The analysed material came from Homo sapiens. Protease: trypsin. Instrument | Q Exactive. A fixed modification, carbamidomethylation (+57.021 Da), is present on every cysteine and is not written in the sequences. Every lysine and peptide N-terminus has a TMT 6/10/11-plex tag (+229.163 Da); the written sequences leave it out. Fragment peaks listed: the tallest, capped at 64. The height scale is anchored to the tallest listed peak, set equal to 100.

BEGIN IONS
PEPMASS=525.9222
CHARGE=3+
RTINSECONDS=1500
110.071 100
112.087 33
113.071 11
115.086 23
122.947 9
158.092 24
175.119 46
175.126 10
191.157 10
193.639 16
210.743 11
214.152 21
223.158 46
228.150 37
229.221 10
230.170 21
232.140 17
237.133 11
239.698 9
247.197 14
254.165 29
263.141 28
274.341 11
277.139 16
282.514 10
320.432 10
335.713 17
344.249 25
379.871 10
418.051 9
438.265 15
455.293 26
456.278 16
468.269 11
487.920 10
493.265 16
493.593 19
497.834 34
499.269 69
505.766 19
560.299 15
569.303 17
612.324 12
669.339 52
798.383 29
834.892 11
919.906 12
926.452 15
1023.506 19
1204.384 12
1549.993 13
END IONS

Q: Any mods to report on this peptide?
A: Yes, specifically phosphorylation on S2.

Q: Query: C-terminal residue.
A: That is arginine (R).

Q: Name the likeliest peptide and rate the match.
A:
#1 RS(ph)PQEGGSHVGR (99%)

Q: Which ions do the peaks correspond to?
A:
  110.071 imm H
  669.339 y7
  175.119 y1
  228.150 b2-H3PO4²⁺
  112.087 imm R-NH3
  798.383 y8
  455.293 b2-H3PO4
  158.092 y1-NH3
  230.170 tag ion
  1023.506 y10
  505.766 b8-H3PO4²⁺
  232.140 y2
  193.639 b1²⁺
  277.139 b2²⁺
  493.265 precursor-H3PO4³⁺
  926.452 y9
  612.324 y6
  237.133 internal HV
  468.269 y4

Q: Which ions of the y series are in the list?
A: y1, y2, y4, y6, y7, y8, y9 and y10.

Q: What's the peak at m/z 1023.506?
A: Peak at m/z 1023.506, assigned y10: the last 10 residues (PQEGGSHVGR), charge 1+.

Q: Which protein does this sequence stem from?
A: Protein FAM110B (FAM110B, Q8TC76), residues 172 to 183.

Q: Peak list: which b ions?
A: b1 and b2.